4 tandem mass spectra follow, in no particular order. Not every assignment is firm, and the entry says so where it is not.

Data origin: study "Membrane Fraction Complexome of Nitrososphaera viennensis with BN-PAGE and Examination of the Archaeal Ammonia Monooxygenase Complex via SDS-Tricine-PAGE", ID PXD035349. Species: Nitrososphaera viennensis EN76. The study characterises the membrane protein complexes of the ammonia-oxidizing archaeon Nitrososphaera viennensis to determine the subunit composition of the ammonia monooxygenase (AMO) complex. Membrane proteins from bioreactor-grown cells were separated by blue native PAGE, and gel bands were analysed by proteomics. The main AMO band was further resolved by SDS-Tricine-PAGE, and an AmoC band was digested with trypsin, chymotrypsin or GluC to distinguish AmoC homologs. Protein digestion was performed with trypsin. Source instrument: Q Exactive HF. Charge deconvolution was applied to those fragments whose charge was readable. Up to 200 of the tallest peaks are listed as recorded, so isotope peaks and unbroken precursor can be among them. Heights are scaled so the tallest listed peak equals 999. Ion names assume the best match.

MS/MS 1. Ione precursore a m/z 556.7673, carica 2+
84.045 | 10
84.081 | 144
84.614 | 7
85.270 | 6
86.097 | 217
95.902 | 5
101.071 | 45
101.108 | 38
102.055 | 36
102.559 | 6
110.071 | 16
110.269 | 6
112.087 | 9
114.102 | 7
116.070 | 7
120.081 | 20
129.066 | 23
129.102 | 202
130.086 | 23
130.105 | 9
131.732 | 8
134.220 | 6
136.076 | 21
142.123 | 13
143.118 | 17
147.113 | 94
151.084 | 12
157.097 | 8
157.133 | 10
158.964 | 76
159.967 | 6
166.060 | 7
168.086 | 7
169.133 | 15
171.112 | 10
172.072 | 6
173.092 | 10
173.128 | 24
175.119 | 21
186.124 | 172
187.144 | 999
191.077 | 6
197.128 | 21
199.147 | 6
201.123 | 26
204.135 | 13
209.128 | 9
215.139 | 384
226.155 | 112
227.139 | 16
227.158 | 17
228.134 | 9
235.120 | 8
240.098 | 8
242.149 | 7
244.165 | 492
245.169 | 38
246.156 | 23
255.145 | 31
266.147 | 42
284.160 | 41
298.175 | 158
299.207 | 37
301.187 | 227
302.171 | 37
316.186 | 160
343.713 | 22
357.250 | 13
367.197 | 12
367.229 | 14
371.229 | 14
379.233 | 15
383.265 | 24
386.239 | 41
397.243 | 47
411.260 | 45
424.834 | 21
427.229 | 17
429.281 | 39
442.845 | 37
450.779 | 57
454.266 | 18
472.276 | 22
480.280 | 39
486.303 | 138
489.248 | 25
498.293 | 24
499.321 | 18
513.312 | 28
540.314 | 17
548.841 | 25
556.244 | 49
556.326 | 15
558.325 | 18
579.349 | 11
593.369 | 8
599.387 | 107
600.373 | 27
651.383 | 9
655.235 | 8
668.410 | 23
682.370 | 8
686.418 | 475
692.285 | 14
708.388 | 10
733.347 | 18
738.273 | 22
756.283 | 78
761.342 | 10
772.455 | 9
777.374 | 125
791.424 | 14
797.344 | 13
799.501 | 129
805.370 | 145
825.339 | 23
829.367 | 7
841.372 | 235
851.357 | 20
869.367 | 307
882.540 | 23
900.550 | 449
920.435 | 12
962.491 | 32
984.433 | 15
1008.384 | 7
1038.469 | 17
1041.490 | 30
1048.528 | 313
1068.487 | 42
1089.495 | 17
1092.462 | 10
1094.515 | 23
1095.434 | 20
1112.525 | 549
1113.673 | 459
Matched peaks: no ion series assigned
Candidate: no reliable match

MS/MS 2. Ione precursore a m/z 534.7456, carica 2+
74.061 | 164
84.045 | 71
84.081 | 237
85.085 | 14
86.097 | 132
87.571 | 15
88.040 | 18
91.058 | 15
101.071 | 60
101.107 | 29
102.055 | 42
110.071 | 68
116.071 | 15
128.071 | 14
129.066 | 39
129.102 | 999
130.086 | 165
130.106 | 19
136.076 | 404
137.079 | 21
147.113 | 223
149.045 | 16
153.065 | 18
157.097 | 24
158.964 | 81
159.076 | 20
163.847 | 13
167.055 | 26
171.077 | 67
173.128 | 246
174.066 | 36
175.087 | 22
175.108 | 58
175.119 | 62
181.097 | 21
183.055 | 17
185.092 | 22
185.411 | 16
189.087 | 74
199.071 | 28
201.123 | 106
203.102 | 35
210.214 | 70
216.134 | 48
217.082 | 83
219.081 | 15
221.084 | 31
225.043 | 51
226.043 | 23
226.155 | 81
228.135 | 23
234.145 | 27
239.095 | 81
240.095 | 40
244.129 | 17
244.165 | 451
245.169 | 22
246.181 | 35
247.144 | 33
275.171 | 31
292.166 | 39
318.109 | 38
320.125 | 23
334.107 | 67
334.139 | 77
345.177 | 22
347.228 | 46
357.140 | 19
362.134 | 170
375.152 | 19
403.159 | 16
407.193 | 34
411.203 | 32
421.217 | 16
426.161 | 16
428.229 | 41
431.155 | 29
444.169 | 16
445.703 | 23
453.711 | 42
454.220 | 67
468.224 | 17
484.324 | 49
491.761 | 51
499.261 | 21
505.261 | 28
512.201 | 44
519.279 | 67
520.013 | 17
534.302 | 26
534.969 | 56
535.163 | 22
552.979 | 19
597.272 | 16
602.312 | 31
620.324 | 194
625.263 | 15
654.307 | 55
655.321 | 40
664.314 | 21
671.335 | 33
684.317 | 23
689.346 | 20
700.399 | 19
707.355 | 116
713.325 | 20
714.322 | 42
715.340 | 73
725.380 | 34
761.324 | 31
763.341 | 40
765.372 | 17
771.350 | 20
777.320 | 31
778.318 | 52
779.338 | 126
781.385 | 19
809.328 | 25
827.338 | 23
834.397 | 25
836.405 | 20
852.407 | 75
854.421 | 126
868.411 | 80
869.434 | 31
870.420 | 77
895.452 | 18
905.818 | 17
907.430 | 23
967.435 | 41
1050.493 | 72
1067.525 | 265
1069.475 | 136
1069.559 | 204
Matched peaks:
  147.113 y1+
  246.181 y2+
  347.228 y3+
  519.279 y5+
  620.324 y6+
  689.346 y7+
  345.177 y7++
  852.407 y8+
  967.435 y9+
  217.082 b2+
  129.102 y1-H2O+
  130.086 y1-NH3+
  602.312 y6-H2O+
  671.335 y7-H2O+
  834.397 y8-H2O+
  199.071 b2-H2O+
  362.134 b3-H2O+
  431.155 b4-H2O+
  74.061 a1+
  189.087 a2+
  334.139 internal YS[Dehydrated]T
  375.152 internal TGDT
  84.081 immonium K-NH3
  88.040 immonium D
  101.107 immonium K
  136.076 immonium Y
  85.085 immonium K-NH3 13C
  130.106 y1-H2O+ 13C
  137.079 immonium Y 13C
Candidate: TDYS[Dehydrated]TGDTVK
ID confidence: 0.55
Also possible: TD[Dehydrated]YSTGDTVK (confidence 0.20); other (confidence 0.25)
Same sequence; the site is what is uncertain.

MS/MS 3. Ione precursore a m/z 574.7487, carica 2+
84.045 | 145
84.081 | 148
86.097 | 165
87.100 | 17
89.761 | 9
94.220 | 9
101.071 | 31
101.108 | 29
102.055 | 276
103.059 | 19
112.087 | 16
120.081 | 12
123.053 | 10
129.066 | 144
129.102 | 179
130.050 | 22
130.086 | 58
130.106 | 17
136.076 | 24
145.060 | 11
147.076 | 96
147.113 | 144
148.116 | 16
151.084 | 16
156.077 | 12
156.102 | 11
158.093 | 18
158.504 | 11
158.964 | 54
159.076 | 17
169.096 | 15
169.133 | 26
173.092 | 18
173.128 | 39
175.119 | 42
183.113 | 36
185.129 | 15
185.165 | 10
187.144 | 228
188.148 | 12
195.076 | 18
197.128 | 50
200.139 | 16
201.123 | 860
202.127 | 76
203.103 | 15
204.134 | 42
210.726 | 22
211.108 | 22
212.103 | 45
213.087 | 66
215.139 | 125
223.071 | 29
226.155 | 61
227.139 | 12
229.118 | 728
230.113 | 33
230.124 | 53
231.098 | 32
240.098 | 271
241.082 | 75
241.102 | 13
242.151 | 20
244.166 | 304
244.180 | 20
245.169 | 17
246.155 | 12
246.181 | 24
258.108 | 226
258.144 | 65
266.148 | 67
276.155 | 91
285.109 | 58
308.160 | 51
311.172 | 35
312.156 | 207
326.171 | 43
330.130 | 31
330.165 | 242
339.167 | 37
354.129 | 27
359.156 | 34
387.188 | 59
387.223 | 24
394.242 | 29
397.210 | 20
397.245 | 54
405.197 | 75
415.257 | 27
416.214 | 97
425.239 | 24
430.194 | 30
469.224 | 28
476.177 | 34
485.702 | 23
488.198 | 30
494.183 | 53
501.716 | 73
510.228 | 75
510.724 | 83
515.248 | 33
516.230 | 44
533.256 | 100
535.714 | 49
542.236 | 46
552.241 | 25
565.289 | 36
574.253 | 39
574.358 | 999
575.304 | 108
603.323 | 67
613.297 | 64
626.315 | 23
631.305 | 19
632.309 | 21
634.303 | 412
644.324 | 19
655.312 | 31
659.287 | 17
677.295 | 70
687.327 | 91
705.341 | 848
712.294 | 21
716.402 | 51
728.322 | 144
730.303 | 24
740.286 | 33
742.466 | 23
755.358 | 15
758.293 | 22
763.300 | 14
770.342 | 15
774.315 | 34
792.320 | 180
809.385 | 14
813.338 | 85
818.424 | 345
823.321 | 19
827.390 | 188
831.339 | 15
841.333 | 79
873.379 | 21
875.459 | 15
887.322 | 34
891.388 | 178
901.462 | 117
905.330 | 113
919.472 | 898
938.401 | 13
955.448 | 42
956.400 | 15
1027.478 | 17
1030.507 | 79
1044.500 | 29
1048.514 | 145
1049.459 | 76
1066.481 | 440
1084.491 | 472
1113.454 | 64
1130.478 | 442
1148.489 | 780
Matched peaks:
  147.113 y1+
  244.166 y2+
  655.312 y5+
  792.320 y6+
  891.388 y7+
  510.228 y8++
  258.108 b2+
  494.183 b4+
  758.293 b6+
  905.330 b7+
  129.102 y1-H2O+
  130.086 y1-NH3+
  226.155 y2-H2O+
  227.139 y2-NH3+
  728.322 y6-CH4SO+
  774.315 y6-H2O+
  827.390 y7-CH4SO+
  873.379 y7-H2O+
  955.448 y8-CH4SO+
  501.716 y8-NH3++
  240.098 b2-H2O+
  241.082 b2-NH3+
  339.167 b3-H2O+
  476.177 b4-H2O+
  740.286 b6-H2O+
  841.333 b7-CH4SO+
  887.322 b7-H2O+
  102.055 a1+
  230.113 a2+
  730.303 a6+
  1148.489 parent+
  84.045 immonium E-H2O
  84.081 immonium K-NH3
  101.071 immonium Q
  101.108 immonium K
  136.076 immonium Y
  103.059 a1+ 13C
  130.106 y1-H2O+ 13C
  148.116 y1+ 13C
  241.102 b2-H2O+ 13C
  245.169 y2+ 13C
Candidate: EQVDTYM[Oxidation]PK with a sodium ion in place of a proton (+21.982 Da) (unlocalised)
ID confidence: 0.90

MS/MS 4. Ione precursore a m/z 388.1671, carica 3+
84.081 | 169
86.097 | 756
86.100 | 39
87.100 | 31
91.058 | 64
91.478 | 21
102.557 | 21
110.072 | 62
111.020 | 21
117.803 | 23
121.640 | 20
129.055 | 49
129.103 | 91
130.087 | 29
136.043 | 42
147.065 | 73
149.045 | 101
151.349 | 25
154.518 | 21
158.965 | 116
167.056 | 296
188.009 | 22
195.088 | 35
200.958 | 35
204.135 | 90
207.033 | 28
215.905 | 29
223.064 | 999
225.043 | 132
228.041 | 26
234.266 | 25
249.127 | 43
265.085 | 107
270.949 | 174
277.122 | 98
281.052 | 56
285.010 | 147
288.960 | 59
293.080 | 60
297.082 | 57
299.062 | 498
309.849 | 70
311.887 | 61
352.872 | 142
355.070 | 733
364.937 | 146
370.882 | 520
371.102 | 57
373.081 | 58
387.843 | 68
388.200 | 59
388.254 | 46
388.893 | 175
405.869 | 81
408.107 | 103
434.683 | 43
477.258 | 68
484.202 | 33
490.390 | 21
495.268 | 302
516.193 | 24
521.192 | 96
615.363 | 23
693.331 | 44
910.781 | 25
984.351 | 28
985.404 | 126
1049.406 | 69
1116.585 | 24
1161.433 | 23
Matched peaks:
  204.135 y2+
  495.268 y5+
  1049.406 y9+
  277.122 b2+
  521.192 b4+
  129.103 y1-H2O+
  130.087 y1-NH3+
  693.331 y7-CH4SO+
  434.683 y8-H2O++
  985.404 y9-CH4SO+
  249.127 a2+
  408.107 internal M[Dioxidation]ED
  84.081 immonium K-NH3
  86.097 immonium L/I
  110.072 immonium H
  87.100 immonium L/I 13C
Candidate: IM[Dioxidation]EDM[Oxidation]PGHGK
ID confidence: 0.55
Also possible: other (confidence 0.45)